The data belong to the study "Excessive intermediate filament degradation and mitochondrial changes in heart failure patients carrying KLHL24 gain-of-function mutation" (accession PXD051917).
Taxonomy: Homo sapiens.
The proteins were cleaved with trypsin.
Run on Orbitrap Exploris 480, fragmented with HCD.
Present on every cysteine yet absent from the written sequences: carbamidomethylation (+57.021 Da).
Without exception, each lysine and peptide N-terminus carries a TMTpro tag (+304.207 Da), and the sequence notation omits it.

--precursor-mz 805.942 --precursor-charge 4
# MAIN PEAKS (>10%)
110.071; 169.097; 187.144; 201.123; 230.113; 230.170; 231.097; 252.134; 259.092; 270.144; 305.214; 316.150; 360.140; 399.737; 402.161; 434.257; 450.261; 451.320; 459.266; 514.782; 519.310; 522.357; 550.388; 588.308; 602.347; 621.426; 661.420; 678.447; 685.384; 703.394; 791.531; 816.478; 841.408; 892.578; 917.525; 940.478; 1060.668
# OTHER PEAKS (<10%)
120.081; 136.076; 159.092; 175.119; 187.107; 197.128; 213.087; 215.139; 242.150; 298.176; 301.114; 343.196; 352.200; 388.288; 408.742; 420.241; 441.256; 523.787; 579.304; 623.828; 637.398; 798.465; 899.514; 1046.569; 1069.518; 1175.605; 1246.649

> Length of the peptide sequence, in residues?
Number of residues: 25.

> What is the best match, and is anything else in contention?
{"EPATITEEAVSIDVTQGDPATLQVK": 0.99}

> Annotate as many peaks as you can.
- 169.097: PA internal
- 187.107: VS internal
- 187.144: TI-CO internal
- 197.128: TI-H2O internal
- 201.123: SI internal
- 213.087: DP internal
- 215.139: TI internal
- 230.113: TQ internal
- 231.097: TE internal
- 242.150: LQ internal
- 252.134: PAT-H2O internal
- 259.092: EE internal
- 270.144: PAT internal
- 301.114: QGD internal
- 305.214: whole tag
- 316.150: SID internal
- 343.196: TLQ internal
- 360.140: TEE internal
- 402.161: TQGD internal
- 434.257: b1
- 451.320: y1
- 550.388: y2
- 602.347: b3
- 661.420: y3-NH3
- 678.447: y3
- 685.384: b4-H2O
- 703.394: b4
- 791.531: y4
- 798.465: b5-H2O
- 816.478: b5
- 892.578: y5
- 899.514: b6-H2O
- 917.525: b6
- 1046.569: b7
- 1060.668: y7
- 1175.605: b8
- 1246.649: b9

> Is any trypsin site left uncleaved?
Missed sites: 0.